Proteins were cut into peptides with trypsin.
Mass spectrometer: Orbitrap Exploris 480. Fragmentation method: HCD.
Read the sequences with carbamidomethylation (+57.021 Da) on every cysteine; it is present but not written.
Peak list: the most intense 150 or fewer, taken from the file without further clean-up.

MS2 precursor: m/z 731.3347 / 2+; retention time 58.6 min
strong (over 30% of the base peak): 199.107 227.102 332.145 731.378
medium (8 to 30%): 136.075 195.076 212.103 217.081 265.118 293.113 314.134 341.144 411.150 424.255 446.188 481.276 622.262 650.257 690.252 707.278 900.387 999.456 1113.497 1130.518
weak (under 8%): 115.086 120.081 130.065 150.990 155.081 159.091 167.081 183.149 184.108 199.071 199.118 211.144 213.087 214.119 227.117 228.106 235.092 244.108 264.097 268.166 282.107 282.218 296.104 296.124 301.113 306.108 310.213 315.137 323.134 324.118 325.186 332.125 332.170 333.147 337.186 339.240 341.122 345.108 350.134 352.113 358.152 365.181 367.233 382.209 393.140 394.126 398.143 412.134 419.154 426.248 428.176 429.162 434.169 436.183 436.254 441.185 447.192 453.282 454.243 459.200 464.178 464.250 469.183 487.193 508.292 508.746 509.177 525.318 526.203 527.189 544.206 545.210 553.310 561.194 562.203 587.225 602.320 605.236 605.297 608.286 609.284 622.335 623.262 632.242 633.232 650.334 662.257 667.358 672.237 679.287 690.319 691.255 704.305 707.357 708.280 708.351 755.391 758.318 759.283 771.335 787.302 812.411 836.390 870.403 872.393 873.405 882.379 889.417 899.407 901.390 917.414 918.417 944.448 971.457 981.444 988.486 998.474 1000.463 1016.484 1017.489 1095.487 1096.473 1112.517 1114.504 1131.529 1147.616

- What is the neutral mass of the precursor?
  The m/z less the proton mass (1.00728), all multiplied by 2, is 1460.655 Da.

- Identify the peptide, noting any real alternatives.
  YEGNWGPLVNPES - high, 99%

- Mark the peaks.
  imm. Y at 136.08, GP internal at 155.08, imm. W at 159.09, PL-CO internal at 183.15, NP-CO internal at 184.11, PE-CO internal at 199.11, PL internal at 211.14, NP internal at 212.10, VN internal at 214.12, y2-H2O at 217.08, PE internal at 227.10, PE internal iso1 at 228.11, y2 at 235.09, WG internal at 244.11, a2 at 265.12, GPL internal at 268.17, b2 at 293.11, EGN internal at 301.11, PLV internal at 310.21, y3-H2O at 314.13, y3-H2O iso1 at 315.14, NPE-H2O internal at 323.13, b3-H2O at 332.13, y3 at 332.15, y3 iso1 at 333.15, NPE internal at 341.14, b3 at 350.13, GNW internal at 358.15, GPLV internal at 367.23, PLVN internal at 424.26, y4-H2O at 428.18, y4-NH3 at 429.16, a4 at 436.18, y4 at 446.19, y4 iso1 at 447.19, WGPL internal at 454.24, b4 at 464.18, EGNW internal at 487.19, a5 at 622.26, a5 iso1 at 623.26, b5-H2O at 632.24, b5-NH3 at 633.23, b5 at 650.26, a6 at 679.29, b6-NH3 at 690.25, b6-NH3 iso1 at 691.26, b6 at 707.28, b6 iso1 at 708.28, y7 at 755.39, b7-NH3 at 787.30, y8 at 812.41, a8 at 889.42, b8-H2O at 899.41, b8-NH3 at 900.39, b8-NH3 iso1 at 901.39, b8 at 917.41, b8 iso1 at 918.42, a9 at 988.49, b9-NH3 at 999.46, b9-NH3 iso1 at 1000.46, b9 at 1016.48, b9 iso1 at 1017.49, b10-NH3 at 1113.50, b10-NH3 iso1 at 1114.50, b10 at 1130.52, b10 iso1 at 1131.53

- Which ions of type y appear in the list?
  y2, y3, y4, y7 and y8.